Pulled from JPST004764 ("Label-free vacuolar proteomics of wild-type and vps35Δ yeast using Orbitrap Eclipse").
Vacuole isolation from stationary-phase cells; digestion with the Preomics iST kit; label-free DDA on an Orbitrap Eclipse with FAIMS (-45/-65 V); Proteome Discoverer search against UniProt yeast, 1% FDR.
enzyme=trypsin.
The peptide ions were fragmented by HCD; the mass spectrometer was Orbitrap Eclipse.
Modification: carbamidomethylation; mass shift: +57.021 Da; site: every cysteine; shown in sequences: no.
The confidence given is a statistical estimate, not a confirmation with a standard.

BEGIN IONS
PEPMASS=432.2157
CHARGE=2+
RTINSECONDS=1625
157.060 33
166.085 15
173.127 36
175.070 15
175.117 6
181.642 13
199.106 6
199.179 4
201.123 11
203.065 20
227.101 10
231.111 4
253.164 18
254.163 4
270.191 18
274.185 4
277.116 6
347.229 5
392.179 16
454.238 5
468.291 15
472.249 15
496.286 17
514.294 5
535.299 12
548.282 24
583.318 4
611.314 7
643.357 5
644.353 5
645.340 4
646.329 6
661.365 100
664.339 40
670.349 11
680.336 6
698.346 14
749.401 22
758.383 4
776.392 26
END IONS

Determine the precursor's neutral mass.
A neutral mass of 862.417 Da follows from (m/z − 1.00728) × 2.

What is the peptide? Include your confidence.
  SDLRPEF - 99%

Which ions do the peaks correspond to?
166.09 [y1 +F], 392.18 [y3 +PE], 548.28 [y4 +R], 661.37 [y5 +L], 776.39 [y6 +D], 203.07 [b2 +SD], 472.25 [b4 +LR], 698.35 [b6 +PE], 277.12 [y2-H2O], 643.36 [y5-H2O], 758.38 [y6-H2O], 454.24 [b4-H2O], 680.34 [b6-H2O], 175.07 [a2], 670.35 [a6], 199.11 [internal-PE-CO], 227.10 [internal-PE], 270.19 [internal-LR], 496.29 [internal-LRPE]

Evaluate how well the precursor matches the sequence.
Theoretical m/z = 432.2165, thus error = -1.9 ppm.

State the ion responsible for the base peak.
m/z 661.365, ion y5, the last 5 residues (LRPEF), charge 1+.

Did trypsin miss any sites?
No site was missed.

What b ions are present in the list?
b2, b4 and b6.